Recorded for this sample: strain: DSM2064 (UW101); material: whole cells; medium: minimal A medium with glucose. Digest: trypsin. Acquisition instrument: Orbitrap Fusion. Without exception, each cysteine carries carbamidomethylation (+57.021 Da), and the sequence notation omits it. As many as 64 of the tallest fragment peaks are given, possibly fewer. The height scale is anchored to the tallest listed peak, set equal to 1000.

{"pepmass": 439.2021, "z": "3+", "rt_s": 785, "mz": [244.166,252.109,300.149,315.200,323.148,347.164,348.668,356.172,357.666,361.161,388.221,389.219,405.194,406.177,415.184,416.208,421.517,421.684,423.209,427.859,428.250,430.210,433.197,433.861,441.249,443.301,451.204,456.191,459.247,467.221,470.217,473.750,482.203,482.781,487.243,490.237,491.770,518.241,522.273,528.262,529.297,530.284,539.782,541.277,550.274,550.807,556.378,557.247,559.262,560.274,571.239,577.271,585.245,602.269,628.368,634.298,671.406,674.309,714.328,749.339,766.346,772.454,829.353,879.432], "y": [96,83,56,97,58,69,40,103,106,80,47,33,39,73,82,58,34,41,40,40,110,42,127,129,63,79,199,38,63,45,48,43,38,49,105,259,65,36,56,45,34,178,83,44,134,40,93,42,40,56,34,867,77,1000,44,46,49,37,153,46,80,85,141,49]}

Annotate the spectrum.
| m/z | ion |
|---|---|
| 490.237 | y3 |
| 577.271 | y4 |
| 714.328 | y5 |
| 357.666 | y5²⁺ |
| 829.353 | y6 |
| 415.184 | y6²⁺ |
| 416.208 | b4 |
| 487.243 | b5 |
| 602.269 | b6 |
| 571.239 | b10²⁺ |
| 559.262 | y4-H2O |
| 348.668 | y5-H2O²⁺ |
| 406.177 | y6-H2O²⁺ |
| 470.217 | b5-NH3 |
| 585.245 | b6-NH3 |
| 361.161 | b7-H2O²⁺ |
| 459.247 | a5 |
| 433.197 | precursor-H2O³⁺ |

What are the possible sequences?
RGMAADHSWER
Estimated confidence: 99%

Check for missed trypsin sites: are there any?
No cut occurred after R1, so the count is 1.

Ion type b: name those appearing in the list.
b4, b5, b6 and b10.

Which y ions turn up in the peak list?
y3, y4, y5 and y6.